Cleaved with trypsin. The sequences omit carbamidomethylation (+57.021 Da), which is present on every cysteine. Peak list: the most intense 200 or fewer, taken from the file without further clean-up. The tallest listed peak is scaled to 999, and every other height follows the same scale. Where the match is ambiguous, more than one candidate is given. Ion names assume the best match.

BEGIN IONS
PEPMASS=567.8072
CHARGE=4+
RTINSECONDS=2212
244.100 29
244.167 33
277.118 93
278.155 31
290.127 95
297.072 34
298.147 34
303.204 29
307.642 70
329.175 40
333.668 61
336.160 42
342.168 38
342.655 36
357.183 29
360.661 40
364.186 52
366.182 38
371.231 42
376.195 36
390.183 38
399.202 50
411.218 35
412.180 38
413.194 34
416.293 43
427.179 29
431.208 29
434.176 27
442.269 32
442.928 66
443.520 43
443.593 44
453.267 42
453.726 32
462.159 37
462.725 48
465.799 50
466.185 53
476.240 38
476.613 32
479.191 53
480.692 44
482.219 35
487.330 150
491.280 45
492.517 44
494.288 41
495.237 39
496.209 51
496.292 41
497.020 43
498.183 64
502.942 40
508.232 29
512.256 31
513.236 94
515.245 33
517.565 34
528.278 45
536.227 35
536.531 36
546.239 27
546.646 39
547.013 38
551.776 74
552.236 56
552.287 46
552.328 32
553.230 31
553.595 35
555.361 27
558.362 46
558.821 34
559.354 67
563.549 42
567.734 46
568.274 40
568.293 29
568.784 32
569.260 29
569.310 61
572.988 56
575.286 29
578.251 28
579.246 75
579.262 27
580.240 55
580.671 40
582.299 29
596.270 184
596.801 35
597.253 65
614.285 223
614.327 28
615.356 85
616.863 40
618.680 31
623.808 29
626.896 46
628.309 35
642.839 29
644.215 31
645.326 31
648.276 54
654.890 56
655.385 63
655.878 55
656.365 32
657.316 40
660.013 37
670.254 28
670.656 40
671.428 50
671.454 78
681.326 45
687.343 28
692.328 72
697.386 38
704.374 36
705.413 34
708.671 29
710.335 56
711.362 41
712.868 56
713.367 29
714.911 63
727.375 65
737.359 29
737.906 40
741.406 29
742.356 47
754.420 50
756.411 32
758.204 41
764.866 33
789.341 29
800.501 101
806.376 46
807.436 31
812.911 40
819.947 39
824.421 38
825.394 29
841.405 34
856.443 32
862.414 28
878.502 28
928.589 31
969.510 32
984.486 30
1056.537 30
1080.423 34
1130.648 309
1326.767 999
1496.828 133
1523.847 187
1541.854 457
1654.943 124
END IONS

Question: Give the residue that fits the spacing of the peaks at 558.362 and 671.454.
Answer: A residue mass of 113.084, that of leucine or isoleucine (L/I), matches the observed gap of 113.092.

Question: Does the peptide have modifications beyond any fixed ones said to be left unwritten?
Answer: The answer is no.

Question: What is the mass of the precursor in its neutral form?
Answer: 2267.200 Da, which is the difference m/z − 1.00728 multiplied by 4.

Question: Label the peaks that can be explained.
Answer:
y4 2+: 244.167
b4: 399.202
y3: 416.293
y12 3+: 442.928
y13 3+: 476.613
y4: 487.330
b5-H2O: 495.237
b5-NH3: 496.209
b5: 513.236
y15 3+: 552.328
y5: 558.362
precursor-NH3 4+: 563.549
b6-H2O: 596.270
b6-NH3: 597.253
b6: 614.285
y11 2+: 615.356
y12-H2O 2+: 654.890
y12-NH3 2+: 655.385
y6: 671.454
y13-H2O 2+: 705.413
b7-NH3: 710.335
b7: 727.375
y7: 800.501
b8: 841.405
y16 2+: 878.502
y8: 928.589
y10: 1130.648
y12: 1326.767
y14-H2O: 1523.847
y14: 1541.854
y15: 1654.943

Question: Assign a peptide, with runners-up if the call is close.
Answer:
- QGVNNTINTPVSDKELAALKR - 99%

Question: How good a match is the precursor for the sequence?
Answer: The deviation from the calculated m/z of 567.8131 is -10.4 ppm.

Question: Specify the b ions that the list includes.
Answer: b4, b5, b6, b7 and b8.

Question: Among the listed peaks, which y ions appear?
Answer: y3, y4, y5, y6, y7, y8, y10, y11, y12, y13, y14, y15 and y16.

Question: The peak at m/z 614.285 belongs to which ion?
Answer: It is b6 at m/z 614.285: the first 6 residues (QGVNNT), charge 1+.